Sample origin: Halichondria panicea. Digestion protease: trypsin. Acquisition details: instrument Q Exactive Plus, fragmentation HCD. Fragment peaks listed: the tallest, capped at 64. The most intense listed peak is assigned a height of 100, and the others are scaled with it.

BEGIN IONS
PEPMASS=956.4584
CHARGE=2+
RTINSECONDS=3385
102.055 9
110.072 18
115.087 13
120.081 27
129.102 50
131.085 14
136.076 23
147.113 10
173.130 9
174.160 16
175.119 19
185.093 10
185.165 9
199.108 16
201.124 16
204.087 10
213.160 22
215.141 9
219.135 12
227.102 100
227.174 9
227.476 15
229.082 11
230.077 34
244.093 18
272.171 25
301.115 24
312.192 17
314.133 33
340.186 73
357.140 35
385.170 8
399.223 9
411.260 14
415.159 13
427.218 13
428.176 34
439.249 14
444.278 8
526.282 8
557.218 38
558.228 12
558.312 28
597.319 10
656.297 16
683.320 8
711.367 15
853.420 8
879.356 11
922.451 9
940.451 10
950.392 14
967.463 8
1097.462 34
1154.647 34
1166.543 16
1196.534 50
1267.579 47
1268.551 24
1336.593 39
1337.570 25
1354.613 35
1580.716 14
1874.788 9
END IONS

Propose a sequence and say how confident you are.
1. NDANPETHAFVASPEIVT, 99%

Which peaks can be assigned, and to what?
m/z 102.055: y1-H2O
m/z 110.072: Imm-H
m/z 120.081: Imm-F
m/z 201.124: y2-H2O
m/z 219.135: y2
m/z 230.077: b2
m/z 301.115: b3
m/z 314.133: internal SPE
m/z 340.186: internal PEI
m/z 385.170: internal ASPE
m/z 415.159: b4
m/z 427.218: internal SPEI
m/z 558.312: y5
m/z 683.320: internal PETHAF
m/z 879.356: b8
m/z 950.392: b9
m/z 1097.462: b10
m/z 1196.534: b11
m/z 1267.579: b12
m/z 1336.593: b13-H2O
m/z 1337.570: b13-NH3
m/z 1354.613: b13
m/z 1580.716: b15

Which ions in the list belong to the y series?
y2 and y5.

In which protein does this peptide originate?
Aconitate hydratase, mitochondrial (A0A6G6CSZ8), residues 482 to 499.

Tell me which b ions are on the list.
b2, b3, b4, b8, b9, b10, b11, b12, b13 and b15.